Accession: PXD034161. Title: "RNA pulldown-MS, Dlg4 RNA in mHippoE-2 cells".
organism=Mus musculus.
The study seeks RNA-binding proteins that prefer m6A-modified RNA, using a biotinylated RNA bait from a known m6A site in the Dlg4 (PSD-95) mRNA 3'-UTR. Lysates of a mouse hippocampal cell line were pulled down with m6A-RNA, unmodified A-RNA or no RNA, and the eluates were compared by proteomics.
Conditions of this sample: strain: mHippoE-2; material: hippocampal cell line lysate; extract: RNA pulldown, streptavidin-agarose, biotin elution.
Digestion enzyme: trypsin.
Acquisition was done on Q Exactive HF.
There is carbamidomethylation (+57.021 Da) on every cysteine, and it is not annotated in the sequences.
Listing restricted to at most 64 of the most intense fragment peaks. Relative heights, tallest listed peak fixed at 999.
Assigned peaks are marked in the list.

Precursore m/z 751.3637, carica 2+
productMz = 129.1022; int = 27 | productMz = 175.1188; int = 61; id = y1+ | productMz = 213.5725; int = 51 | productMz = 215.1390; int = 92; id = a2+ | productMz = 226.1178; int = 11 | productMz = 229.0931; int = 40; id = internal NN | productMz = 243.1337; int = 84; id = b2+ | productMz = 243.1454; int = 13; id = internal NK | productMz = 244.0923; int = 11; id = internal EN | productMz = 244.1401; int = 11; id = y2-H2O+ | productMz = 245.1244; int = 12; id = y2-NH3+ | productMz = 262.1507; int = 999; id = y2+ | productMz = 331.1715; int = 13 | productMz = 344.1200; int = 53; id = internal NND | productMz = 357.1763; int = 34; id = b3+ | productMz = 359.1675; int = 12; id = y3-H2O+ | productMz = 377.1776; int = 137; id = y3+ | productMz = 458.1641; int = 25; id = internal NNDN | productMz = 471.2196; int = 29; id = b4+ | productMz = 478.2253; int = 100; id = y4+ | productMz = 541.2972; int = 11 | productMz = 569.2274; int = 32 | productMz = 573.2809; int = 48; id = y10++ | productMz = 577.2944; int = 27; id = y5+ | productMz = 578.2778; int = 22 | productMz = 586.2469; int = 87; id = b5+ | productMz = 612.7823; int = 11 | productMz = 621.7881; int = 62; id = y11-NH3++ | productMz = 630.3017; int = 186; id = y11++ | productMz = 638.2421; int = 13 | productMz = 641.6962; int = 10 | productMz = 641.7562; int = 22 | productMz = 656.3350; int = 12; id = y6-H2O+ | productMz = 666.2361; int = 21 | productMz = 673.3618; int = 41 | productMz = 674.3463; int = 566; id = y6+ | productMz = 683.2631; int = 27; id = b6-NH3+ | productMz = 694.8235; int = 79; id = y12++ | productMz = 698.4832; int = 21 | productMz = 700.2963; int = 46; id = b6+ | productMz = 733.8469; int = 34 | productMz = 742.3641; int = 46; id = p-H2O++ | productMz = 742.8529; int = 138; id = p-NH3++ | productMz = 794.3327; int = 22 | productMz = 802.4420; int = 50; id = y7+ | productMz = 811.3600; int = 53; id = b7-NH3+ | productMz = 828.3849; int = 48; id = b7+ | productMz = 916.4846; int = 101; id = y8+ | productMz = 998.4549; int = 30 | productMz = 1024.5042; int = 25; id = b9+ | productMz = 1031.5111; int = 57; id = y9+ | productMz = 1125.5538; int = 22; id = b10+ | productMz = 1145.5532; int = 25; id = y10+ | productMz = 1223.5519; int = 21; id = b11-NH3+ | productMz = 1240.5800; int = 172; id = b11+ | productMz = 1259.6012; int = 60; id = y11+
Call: LENNDNKPVTN(+0.98)SR
Reliability: confident
Mods: deamidation on N11
Elemental formula: C60H100N20O25
Explained intensity: 90%
Backbone bonds with an ion: 12 of 12
Order taken from the database: none